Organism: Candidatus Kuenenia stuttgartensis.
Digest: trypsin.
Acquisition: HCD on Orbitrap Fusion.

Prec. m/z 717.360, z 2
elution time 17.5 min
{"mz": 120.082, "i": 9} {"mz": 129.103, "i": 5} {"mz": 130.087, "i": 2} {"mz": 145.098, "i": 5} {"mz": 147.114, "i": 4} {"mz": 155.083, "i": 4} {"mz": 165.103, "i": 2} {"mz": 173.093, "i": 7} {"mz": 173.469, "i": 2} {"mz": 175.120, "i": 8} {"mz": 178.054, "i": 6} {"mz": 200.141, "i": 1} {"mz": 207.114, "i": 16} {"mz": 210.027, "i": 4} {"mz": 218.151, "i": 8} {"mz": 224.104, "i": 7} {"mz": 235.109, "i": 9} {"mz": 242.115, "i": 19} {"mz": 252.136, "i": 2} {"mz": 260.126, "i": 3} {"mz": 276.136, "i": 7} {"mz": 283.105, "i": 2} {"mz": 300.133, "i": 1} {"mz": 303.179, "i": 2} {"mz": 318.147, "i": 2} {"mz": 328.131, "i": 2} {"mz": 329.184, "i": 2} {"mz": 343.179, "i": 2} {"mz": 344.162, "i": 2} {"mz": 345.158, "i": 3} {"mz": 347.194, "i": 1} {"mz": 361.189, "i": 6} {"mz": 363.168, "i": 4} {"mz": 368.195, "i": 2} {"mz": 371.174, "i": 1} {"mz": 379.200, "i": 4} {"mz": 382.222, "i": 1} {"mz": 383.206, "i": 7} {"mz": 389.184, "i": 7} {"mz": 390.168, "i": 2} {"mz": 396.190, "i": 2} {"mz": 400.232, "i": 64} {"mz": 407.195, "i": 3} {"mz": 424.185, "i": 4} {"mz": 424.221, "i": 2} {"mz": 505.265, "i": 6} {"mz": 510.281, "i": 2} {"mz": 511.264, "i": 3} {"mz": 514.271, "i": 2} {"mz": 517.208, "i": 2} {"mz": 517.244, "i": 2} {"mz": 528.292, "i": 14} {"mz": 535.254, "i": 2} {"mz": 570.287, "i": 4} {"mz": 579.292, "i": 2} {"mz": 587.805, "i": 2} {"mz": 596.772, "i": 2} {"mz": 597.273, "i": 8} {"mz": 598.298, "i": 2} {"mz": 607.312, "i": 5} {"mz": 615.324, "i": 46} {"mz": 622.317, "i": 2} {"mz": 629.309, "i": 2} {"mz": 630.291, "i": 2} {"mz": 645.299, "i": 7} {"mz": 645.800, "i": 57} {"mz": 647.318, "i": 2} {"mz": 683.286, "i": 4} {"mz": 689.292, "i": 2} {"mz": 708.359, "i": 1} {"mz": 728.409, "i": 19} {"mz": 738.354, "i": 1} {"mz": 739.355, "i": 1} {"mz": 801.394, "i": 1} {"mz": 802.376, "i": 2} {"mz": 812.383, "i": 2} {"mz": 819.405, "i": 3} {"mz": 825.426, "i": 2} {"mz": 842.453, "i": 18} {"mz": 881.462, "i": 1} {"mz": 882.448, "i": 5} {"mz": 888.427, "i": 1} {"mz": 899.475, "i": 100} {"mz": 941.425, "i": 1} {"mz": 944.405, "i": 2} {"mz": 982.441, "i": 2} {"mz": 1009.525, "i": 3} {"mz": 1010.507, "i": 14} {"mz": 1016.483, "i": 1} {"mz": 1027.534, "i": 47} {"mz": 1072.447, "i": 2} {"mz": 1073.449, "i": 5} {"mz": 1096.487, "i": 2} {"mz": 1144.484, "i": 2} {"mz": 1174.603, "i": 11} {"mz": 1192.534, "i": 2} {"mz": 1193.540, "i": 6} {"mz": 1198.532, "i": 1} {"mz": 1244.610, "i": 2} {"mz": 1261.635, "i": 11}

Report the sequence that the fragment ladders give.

Precursor m/z 717.360, charge 2+, neutral mass 1432.705 Da.

y ladder from the C-terminus, baseline water + proton = 19.018:
y1 175.120: +156.102 = R
y2 303.179: +128.059 = Q
y3 400.232: +97.053 = P
y4 528.292: +128.060 = Q
y5 615.324: +87.032 = S
y6 728.409: +113.085 = L/I
y7 842.453: +114.044 = N
y8 899.475: +57.022 = G
y9 1027.534: +128.059 = Q
y10 1174.603: +147.069 = F
y11 1261.635: +87.032 = S
Step from the final y ion to the whole peptide (MH+): 172.08 = a gap consistent with A + T

b ladder, starting at 1.007 for a proton, read from the N-terminus:
b2 173.093: +172.086 = a gap consistent with A + T
b3 260.126: +87.033 = S
b4 407.195: +147.069 = F
b5 535.254: +128.059 = Q
b ion 819.405: +284.151 = a gap consistent with Q + R

Putting the steps together: {172.086}SFQGNLSQPQR. This is not a full sequence. Any L could be I.

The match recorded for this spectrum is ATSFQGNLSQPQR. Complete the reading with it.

172.086 = AT (calculated 172.085)
Its calculated mass is 1432.706 Da, and the precursor gives 1432.705.

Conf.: 0.99
Interpreted peaks: 120.082 is immonium F, 145.098 is a(2), 155.083 is b(2)-18, 173.093 is b(2), 175.120 is y(1), 207.114 is int SF-28, 235.109 is int SF, 242.115 is b(3)-18, 260.126 is b(3), 276.136 is int FQ, 300.133 is int QGN, 303.179 is y(2), 329.184 is int LSQ, 345.158 is int SFQ-18, 363.168 is int SFQ, 379.200 is a(4), 382.222 is y(3)-18, 383.206 is y(3)-17, 389.184 is b(4)-18, 400.232 is y(3), 407.195 is b(4), 505.265 is y(9)-18^2+, 510.281 is y(4)-18, 511.264 is y(4)-17, 514.271 is y(9)^2+, 517.244 is b(5)-18, 528.292 is y(4), 535.254 is b(5), 579.292 is y(10)-17^2+, 587.805 is y(10)^2+, 598.298 is y(5)-17, 615.324 is y(5), 622.317 is y(11)-18^2+, 689.292 is b(7)-17, 708.359 is prec-18^2+, 728.409 is y(6), 801.394 is b(8)-18, 802.376 is b(8)-17, 819.405 is b(8), 825.426 is y(7)-17, 842.453 is y(7), 881.462 is y(8)-18, 882.448 is y(8)-17, 888.427 is b(9)-18, 899.475 is y(8), 1009.525 is y(9)-18, 1010.507 is y(9)-17, 1016.483 is b(10)-18, 1027.534 is y(9), 1174.603 is y(10), 1244.610 is y(11)-17, 1261.635 is y(11)